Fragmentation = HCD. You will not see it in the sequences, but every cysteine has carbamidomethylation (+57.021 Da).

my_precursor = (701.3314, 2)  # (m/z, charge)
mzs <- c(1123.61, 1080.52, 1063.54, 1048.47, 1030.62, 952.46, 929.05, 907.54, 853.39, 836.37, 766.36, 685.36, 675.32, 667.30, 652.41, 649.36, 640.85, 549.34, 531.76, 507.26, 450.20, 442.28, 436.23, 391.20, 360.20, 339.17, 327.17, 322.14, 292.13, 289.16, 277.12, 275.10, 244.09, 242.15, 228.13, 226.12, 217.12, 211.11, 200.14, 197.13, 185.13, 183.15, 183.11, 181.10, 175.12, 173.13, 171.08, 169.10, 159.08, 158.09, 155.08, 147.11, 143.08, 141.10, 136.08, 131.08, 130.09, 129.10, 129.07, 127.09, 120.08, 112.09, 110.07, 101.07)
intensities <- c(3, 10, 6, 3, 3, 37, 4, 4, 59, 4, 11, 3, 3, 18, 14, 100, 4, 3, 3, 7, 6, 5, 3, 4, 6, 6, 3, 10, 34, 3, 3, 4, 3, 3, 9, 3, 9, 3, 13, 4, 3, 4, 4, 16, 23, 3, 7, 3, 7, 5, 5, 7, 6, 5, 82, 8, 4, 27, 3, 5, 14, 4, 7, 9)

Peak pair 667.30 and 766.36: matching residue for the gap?
The difference is 99.06, which corresponds to valine (V), residue mass 99.07.

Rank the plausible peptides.
SAYQVSVCAFNR (secure)

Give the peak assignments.
175.12 y1 | 289.16 y2 | 436.23 y3 | 507.26 y4 | 667.30 y5 | 766.36 y6 | 853.39 y7 | 952.46 y8 | 1080.52 y9 | 159.08 b2 | 322.14 b3 | 450.20 b4 | 158.09 y1-NH3 | 836.37 y7-NH3 | 531.76 y9-H2O++ | 131.08 a2 | 200.14 int QV-CO | 228.13 int QV | 292.13 int YQ | 101.07 imm. Q | 112.09 imm. R-NH3 | 120.08 imm. F | 136.08 imm. Y

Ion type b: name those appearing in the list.
b2, b3 and b4.

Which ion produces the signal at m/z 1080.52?
The peak at m/z 1080.52 is y9: the last 9 residues (QVSVCAFNR), charge 1+.

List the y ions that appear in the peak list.
y1, y2, y3, y4, y5, y6, y7, y8 and y9.

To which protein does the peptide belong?
Heat shock 70 kDa protein 4 (HSPA4, P34932), residues 206 to 217.